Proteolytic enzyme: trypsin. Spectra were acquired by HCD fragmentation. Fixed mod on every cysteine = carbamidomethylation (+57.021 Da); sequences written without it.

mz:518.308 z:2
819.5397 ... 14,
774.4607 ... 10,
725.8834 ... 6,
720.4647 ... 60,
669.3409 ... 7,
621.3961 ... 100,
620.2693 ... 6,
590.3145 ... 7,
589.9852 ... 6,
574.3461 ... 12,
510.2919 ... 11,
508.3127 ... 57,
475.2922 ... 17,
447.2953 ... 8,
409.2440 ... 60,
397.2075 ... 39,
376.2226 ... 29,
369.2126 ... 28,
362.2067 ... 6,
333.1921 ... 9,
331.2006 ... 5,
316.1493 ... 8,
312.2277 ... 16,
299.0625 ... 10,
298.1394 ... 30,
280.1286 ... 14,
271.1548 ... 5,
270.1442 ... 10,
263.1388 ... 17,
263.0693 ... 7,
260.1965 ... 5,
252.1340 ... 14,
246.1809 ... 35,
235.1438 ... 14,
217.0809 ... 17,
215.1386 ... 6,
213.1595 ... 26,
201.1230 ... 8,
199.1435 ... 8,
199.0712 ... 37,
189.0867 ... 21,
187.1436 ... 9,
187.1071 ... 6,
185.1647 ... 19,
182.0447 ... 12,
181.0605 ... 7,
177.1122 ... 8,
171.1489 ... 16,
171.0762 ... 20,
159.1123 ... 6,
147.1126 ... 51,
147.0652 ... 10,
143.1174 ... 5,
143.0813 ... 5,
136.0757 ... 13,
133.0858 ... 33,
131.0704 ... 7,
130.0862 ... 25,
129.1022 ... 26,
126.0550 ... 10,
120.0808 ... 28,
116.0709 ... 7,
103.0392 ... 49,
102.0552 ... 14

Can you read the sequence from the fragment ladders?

The 2+ precursor at m/z 518.308 corresponds to a neutral mass of 1034.601 Da.

The y series is read from the C-terminus and starts from water plus a proton (19.018):
y1 147.1126: +128.0948 = K
y2 246.1809: +99.0683 = V
y3 409.2440: +163.0631 = Y
y4 508.3127: +99.0687 = V
y5 621.3961: +113.0834 = L/I
y6 720.4647: +99.0686 = V
y7 819.5397: +99.0750 = V
Subtract the last y ion from the whole peptide (MH+): 216.07 = a mass that would fit D + T, or E + S

b ions in order from the N-terminus, measured from a proton (1.007):
b2 217.0809: +216.0736 = a mass that would fit D + T, or E + S
b3 316.1493: +99.0684 = V

The steps fix <gap 216.0736>VVLVYVK, where a mass stands for residues that they leave open. Each L may be isoleucine.

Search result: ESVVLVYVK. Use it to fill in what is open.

- ES: calculated 216.075, observed 216.0736
Whole peptide: calculated 1034.601 Da, measured 1034.601.

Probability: 0.99
Explained peaks: 621.3961 = y5, 720.4647 = y6, 409.2440 = y3, 508.3127 = y4, 147.1126 = y1, 397.2075 = b4-H2O, 199.0712 = b2-H2O, 246.1809 = y2, 298.1394 = b3-H2O, 376.2226 = int. LVY, 213.1595 = int. VL, 129.1022 = y1-H2O, 130.0862 = y1-NH3, 189.0867 = a2, 185.1647 = int. VL-CO, 475.2922 = int. VLVY, 217.0809 = b2, 263.1388 = int. VY, 171.1489 = int. VV-CO, 312.2277 = int. VVL, 235.1438 = int. VY-CO, 102.0552 = a1, 819.5397 = y7, 136.0757 = imm(Y), 510.2919 = b5-H2O, 199.1435 = int. VV, 316.1493 = b3, 362.2067 = int. VYV, 159.1123 = int. SV-CO, 187.1071 = int. SV